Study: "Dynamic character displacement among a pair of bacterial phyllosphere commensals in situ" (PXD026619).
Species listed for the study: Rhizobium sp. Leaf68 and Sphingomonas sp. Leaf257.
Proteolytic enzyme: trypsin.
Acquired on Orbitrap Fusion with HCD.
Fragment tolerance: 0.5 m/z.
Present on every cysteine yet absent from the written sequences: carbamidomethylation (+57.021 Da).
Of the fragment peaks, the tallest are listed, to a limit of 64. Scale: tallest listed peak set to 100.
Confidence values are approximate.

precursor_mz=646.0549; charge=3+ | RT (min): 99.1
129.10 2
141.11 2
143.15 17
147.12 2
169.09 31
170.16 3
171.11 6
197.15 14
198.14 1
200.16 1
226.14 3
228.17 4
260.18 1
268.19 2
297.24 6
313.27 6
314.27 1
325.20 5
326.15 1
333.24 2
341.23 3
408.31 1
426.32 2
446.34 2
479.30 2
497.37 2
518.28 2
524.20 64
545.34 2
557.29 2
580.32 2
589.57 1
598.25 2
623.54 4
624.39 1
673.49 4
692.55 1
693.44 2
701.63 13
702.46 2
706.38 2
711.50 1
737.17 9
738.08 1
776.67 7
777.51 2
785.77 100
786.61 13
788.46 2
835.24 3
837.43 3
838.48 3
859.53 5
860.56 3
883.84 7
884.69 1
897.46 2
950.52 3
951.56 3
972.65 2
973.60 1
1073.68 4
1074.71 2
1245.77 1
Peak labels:
ion	m/z
y1	147.12
y3	333.24
y7	788.46
y8	859.53
y9	972.65
y10	1073.68
y14²⁺	701.63
y16²⁺	785.77
y16³⁺	524.20
y17²⁺	835.24
y18²⁺	883.84
b2	171.11
y1-H2O	129.10
y2-H2O	228.17
y16-H2O²⁺	776.67
a2	143.15
y15²⁺ or b16-H2O²⁺	737.17
y8 iso1	860.56
y9 iso1	973.60
y10 iso1	1074.71
Possible identities:
#1 AVPVPAGVTATIADKVLSVK, 0.99
Mods: none
Chemical formula: C88H154N22O26
Precursor mass error: +1.2 ppm
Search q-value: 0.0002
Protein match: Large ribosomal subunit protein uL6 (rplF, A0A147ITQ4)
Residues: 8-27